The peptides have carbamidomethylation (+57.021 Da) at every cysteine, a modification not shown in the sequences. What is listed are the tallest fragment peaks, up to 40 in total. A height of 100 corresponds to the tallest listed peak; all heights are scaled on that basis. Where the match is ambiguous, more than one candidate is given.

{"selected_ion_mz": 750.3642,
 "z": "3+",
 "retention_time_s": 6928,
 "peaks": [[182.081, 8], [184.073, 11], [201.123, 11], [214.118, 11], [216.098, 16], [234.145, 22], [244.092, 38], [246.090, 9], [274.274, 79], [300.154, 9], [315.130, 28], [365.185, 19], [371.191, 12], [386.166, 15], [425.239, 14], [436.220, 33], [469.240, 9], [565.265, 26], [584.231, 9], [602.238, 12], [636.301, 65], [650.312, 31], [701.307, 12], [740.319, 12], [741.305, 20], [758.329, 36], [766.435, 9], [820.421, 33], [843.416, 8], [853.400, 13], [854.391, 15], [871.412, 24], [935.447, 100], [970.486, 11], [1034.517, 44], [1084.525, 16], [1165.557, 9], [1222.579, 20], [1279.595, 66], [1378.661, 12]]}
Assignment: NEAASEVGLVGGMVDAIAEAMSK, almost certain, 99%
PTMs: none
Elemental formula: C93H157N25O35S2
Matched intensity: 82%
Protein match: Talin-2 (TLN2, Q9Y4G6)
Residues: 1816-1838
Organism: Homo sapiens
Order taken from the database: N1-E2, S5-E6, A16-I17, S22-K23
Assignments:
935.45  y9
1279.60  y13
636.30  y6
1034.52  y10
244.09  b2
758.33  b8
436.22  y4
820.42  y8
315.13  b3
565.27  y5
871.41  b9
234.15  y2
741.31  b8-NH3
1222.58  y12
365.19  y3
216.10  a2
1084.53  b12
854.39  b9-NH3
386.17  b4
853.40  b9-H2O
602.24  b6
701.31  b7
1378.66  y14
371.19  internal-DAIA
740.32  b8-H2O
970.49  b10
214.12  internal-VGG
1165.56  y11
246.09  internal-GGM
584.23  b6-H2O
300.15  internal-DAI
843.42  a9

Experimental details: The origin of the sample is Homo sapiens. Frozen tissue, N-glycan release, ethanol protein precipitation; urea denaturation, DTT/IAA, Lys-C/trypsin digestion, C18 desalting; nanoAcquity UHPLC with Q Exactive Plus, data-dependent acquisition (top 15), label-free, technical triplicates. Conditions of this sample: material: lung tissue; clinical group: adjacent non-malignant lung tissue; method: nanoLC-MS/MS, Q Exactive Plus, data-dependent, label-free. Precursor fragmentation: HCD.